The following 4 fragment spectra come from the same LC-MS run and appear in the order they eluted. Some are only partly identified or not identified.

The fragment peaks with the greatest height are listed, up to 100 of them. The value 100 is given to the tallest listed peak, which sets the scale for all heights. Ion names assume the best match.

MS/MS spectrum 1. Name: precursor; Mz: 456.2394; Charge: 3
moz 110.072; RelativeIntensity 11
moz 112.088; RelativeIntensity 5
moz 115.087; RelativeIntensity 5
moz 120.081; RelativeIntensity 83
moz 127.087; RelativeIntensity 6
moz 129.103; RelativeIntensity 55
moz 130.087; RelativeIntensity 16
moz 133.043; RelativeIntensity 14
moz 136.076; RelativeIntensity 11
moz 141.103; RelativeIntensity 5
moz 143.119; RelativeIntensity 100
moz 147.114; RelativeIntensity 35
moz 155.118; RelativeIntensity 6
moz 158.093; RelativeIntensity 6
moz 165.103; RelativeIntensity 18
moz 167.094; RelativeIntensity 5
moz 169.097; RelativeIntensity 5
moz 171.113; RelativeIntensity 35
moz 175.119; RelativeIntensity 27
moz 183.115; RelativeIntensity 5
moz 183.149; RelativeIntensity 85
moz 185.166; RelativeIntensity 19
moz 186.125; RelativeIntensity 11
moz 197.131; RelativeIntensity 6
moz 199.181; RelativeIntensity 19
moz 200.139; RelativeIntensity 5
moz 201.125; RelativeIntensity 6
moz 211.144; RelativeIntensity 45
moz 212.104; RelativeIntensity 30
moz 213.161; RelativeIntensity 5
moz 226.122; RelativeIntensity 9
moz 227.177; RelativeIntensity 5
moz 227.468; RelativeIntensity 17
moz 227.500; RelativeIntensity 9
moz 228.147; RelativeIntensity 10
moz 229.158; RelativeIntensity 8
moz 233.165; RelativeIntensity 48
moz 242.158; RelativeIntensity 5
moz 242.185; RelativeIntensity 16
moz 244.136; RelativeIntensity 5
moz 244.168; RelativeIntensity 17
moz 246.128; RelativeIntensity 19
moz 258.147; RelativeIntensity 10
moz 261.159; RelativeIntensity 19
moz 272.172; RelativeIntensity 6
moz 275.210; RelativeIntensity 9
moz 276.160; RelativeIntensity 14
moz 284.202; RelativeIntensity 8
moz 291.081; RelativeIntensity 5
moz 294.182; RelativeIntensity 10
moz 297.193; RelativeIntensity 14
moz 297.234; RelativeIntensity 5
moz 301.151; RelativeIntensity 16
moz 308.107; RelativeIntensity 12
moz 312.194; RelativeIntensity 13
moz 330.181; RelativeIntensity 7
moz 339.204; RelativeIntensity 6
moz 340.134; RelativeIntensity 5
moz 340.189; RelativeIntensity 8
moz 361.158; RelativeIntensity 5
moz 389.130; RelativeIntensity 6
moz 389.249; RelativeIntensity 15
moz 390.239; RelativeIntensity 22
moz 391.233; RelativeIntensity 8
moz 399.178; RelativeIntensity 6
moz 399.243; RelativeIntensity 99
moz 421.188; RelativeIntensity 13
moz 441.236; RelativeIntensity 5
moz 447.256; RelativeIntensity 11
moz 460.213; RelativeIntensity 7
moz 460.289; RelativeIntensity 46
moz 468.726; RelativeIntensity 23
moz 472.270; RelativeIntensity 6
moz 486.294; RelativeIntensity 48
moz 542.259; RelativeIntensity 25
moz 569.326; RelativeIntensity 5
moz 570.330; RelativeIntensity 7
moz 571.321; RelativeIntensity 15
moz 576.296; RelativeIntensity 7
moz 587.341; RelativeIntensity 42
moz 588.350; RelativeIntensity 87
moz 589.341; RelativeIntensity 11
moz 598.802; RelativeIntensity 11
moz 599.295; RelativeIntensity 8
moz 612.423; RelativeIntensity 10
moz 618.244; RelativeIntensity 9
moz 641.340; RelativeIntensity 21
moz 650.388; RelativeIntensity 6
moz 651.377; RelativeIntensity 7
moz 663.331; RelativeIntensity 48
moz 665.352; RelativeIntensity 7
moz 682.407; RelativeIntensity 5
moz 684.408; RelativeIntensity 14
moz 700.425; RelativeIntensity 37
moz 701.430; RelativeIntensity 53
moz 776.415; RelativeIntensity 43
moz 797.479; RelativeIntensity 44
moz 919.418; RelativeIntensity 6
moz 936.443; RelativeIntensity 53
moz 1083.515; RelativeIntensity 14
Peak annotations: a2 (143.119), F immonium (120.081), y1-H2O (129.103), y7 (936.443), y5 (663.331), y6 (776.415), y1 (147.114), b2 (171.113), y8++ (542.259), y7++ (468.726), y1-NH3 (130.087), y8 (1083.515), C(cam) immonium (133.043), int LFC[+57.0215] (421.188), y9++ (598.802), y3 (447.256), y2 (275.210), b3 (284.202), y4 (576.296), y7-NH3++ (460.213), int SED[+57.0215] (389.130), y7-NH3 (919.418)
Interpretation: AVLFC[+57.0215]LSED[+57.0215]KK 45%; AVLFC[+57.0215]LSE[+57.0215]DKK 25%; other 30%
Localization is not certain.

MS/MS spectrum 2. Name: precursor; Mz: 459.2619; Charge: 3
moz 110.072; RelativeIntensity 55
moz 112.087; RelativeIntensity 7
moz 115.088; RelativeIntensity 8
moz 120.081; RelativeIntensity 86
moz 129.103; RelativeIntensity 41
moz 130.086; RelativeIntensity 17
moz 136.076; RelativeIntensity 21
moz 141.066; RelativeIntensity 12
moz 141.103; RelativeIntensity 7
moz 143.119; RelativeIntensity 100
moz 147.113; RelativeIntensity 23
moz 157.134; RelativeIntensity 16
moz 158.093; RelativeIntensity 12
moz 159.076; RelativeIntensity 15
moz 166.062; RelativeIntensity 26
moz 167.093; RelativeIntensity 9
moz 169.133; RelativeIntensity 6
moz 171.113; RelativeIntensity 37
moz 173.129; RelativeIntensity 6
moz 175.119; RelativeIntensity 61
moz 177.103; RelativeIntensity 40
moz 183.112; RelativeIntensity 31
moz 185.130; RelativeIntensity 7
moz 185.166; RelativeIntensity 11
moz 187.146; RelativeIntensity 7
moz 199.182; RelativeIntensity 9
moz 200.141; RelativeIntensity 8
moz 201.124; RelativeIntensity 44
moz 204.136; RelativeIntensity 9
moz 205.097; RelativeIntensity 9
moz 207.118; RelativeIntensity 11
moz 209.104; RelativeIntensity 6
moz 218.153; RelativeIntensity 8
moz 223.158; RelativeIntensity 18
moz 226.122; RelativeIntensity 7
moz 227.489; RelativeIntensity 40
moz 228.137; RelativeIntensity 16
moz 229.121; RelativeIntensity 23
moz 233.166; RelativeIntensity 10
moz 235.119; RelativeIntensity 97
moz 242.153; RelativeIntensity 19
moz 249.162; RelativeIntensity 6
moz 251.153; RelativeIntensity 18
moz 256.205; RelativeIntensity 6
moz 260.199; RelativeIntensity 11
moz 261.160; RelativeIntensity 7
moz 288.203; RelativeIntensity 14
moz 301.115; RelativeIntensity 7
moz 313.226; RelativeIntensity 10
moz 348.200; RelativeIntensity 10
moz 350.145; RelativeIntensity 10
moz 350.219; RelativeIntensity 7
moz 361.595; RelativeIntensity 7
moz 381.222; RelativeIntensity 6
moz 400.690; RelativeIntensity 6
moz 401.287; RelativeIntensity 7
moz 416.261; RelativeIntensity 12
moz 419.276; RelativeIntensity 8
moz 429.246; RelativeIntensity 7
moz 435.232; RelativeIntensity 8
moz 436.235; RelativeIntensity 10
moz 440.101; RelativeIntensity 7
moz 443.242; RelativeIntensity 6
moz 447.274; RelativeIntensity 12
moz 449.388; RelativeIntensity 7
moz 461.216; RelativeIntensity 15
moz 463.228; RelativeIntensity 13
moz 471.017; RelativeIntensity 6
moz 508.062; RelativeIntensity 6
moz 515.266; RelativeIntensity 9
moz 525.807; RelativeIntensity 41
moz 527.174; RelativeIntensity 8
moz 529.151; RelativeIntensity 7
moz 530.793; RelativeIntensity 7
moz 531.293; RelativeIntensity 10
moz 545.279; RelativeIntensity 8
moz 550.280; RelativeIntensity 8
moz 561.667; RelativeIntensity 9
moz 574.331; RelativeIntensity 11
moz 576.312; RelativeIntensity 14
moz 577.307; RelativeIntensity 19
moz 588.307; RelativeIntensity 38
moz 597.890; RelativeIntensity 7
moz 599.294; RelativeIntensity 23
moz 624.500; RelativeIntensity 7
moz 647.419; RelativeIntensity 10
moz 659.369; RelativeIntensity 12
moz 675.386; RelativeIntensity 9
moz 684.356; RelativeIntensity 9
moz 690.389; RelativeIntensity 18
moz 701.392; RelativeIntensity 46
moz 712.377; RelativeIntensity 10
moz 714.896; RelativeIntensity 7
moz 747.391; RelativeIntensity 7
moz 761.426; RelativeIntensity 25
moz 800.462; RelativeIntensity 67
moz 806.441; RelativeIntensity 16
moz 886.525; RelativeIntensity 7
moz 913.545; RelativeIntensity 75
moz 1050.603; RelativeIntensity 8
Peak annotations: y7 (913.545), y6 (800.462), y1 (175.119), H immonium (110.072), y5 (701.392), a2 (201.124), y8++ (525.807), y4 (588.307), b2 (229.121), y2 (288.203), b5 (576.312), b4 (463.228), y1-NH3 (158.093), int PHLV (447.274), y3 (416.261), y9++ (574.331), int PHL (348.200), int DPH (350.145), b6 (675.386), y5-NH3 (684.356), y8 (1050.603), a4 (435.232), R-NH3 immonium (112.087), int HLV (350.219)
Interpretation: LDPHLVLD[+57.0215]QLR 75%; other 25%

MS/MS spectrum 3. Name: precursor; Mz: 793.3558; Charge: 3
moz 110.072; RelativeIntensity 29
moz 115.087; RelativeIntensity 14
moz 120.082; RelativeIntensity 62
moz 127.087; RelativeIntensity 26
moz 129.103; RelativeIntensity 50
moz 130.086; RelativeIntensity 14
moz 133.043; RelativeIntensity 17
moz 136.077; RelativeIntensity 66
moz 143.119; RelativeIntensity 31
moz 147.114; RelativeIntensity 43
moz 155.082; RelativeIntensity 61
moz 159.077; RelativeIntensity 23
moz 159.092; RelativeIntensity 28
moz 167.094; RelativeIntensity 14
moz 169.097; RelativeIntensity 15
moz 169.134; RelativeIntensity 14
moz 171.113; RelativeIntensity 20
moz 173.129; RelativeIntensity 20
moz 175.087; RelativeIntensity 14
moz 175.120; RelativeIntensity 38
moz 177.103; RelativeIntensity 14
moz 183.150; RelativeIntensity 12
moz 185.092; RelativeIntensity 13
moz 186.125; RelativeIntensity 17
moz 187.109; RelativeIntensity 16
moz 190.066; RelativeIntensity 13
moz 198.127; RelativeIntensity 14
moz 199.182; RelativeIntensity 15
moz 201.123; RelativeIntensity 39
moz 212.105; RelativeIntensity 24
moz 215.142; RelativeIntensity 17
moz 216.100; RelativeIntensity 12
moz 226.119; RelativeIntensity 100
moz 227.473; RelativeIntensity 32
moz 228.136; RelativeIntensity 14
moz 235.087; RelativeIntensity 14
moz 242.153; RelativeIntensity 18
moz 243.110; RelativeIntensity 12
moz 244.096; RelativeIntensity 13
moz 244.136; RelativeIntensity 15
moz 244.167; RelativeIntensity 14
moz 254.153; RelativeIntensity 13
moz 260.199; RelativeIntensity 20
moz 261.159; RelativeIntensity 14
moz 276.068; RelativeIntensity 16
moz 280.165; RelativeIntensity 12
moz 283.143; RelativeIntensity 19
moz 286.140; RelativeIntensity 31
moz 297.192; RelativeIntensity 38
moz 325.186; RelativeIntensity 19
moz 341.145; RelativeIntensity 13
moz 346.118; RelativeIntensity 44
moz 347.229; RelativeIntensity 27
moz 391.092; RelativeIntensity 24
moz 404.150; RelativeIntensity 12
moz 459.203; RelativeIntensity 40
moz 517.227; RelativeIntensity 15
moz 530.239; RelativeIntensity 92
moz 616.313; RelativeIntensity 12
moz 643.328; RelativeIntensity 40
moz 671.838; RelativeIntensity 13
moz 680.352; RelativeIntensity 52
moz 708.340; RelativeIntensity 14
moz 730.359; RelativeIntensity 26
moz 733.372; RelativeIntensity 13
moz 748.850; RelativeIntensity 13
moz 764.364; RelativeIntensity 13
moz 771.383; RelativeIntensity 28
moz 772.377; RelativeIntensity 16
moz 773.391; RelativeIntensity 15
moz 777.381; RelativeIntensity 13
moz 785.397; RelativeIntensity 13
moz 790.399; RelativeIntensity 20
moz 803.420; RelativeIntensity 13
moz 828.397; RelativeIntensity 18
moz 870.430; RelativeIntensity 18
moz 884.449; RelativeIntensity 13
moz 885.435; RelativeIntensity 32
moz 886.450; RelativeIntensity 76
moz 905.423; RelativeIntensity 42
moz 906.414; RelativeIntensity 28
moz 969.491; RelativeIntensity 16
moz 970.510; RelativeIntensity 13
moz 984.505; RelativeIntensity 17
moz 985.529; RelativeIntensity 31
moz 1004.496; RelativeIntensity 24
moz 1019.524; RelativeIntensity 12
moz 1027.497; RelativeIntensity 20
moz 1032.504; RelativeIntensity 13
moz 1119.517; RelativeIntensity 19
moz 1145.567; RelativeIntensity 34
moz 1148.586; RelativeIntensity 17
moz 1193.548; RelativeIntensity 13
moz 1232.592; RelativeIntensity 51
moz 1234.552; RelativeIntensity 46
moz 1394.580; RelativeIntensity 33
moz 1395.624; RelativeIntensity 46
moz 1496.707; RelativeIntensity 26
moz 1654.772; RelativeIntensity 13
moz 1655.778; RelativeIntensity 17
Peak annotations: b4 (530.239), y1-H2O (129.103), y11 (1234.552), b2 (346.118), y1 (147.114), y8 (905.423), b3 (459.203), b5 (643.328), y12 (1394.580), b7 (885.435), b6 (771.383), y3 (347.229), int C[+57.0215]DD (391.092), y9 (1004.496), y2 (260.199), y7 (790.399), y10 (1119.517), C(cam) immonium (133.043), b8 (984.505), y4-NH3++ (215.142), y7-H2O (772.377), y1-NH3 (130.086), a1 (190.066)
Interpretation: [+57.0215]-C[+57.0215]QLALQNVC[+57.0215]DDVDNDDVSLK 75%; other 25%

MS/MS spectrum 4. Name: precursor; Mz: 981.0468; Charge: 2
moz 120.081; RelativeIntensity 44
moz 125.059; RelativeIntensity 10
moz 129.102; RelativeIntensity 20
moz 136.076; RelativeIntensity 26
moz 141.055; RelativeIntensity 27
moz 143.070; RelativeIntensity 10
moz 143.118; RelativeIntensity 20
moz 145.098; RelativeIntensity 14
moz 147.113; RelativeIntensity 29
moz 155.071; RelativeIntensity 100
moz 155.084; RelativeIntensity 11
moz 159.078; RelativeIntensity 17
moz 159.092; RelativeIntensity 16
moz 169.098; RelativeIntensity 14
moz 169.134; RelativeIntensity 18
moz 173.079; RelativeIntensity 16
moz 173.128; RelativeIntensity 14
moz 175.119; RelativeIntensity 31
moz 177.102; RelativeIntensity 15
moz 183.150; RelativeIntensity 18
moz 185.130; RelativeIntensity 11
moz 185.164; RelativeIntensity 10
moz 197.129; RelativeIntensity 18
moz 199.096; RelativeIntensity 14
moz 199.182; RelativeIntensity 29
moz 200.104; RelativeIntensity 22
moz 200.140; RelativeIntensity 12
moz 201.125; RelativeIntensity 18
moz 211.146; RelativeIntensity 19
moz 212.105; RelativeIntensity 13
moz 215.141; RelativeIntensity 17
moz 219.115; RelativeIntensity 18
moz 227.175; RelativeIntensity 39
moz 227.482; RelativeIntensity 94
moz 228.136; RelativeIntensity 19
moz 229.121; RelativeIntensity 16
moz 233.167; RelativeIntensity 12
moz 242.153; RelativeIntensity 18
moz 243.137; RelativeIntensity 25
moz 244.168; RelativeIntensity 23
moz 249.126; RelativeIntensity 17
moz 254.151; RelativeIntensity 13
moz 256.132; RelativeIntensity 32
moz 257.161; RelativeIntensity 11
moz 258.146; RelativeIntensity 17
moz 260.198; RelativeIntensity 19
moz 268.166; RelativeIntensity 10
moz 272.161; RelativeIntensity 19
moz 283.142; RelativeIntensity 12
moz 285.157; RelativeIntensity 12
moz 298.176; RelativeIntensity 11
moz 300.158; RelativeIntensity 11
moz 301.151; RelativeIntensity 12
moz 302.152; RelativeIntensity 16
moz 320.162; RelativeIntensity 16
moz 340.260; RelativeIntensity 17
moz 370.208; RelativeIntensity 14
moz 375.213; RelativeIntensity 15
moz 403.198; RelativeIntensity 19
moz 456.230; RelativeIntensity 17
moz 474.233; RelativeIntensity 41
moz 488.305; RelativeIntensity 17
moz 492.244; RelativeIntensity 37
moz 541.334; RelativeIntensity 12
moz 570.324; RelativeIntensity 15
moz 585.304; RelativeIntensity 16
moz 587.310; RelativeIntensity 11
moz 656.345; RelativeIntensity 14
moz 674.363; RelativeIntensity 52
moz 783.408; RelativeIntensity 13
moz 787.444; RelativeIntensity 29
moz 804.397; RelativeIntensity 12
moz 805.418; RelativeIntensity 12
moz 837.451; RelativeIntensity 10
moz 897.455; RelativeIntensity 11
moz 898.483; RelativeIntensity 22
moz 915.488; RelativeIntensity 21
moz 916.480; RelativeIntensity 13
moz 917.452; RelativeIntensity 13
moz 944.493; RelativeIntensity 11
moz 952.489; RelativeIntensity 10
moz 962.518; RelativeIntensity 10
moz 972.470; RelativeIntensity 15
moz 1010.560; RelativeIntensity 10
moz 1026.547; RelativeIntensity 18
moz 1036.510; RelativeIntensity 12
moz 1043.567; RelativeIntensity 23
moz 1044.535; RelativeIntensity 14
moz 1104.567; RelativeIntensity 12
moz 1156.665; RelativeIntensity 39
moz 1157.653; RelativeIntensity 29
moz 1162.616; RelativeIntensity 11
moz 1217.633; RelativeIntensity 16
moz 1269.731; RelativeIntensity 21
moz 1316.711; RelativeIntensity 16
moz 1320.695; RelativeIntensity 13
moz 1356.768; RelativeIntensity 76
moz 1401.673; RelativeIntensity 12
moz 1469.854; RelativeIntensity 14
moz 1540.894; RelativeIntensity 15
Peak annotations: y11 (1356.768), y5 (674.363), F immonium (120.081), b5-H2O (474.233), y9 (1156.665), b5 (492.244), b3-H2O (256.132), y1 (147.113), y6 (787.444), y8 (1043.567), y7-NH3 (898.483), y10 (1269.731), y1-H2O (129.102), y2 (260.198), int AIS (272.161), b4-H2O (403.198), y8-NH3 (1026.547), y4 (488.305), int ATF (320.162), int ATF-H2O (302.152), y13 (1540.894), y9-NH3++ (570.324), a2 (145.098), y12 (1469.854), int LQQ (370.208), int AIS-H2O (254.151), b6-H2O (587.310), b2-H2O (155.084)
Interpretation: TATFAISILQQIE[+57.0215]LDLK 70%; other 30%

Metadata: Organism(s): Homo sapiens. Peptides were generated by digestion with trypsin. MS/MS on Q Exactive HF, fragmentation by HCD.